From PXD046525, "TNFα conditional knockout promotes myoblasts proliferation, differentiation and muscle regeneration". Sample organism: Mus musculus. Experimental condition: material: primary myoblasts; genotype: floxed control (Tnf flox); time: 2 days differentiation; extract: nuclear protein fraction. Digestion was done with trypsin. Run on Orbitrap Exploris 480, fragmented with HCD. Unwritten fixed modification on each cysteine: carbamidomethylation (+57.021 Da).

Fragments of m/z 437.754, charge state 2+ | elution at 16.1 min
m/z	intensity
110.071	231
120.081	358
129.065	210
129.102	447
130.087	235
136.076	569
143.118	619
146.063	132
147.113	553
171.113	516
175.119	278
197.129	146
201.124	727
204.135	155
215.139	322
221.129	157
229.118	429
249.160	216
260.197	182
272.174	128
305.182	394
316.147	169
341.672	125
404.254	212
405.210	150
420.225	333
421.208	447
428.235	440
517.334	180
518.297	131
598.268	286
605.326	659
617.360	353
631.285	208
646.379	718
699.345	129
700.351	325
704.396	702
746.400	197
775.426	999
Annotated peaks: 147.113 y1, 405.210 y4, 518.297 y5, 605.326 y6, 704.396 y7, 775.426 y8, 171.113 b2, 129.102 y1-H2O, 130.087 y1-NH3, 143.118 a2
Interpretation: VAVSISGNK 99%
Formula: C37H67N11O13
Explained intensity: 36%
Bond coverage: 6 of 8
Species: Mus musculus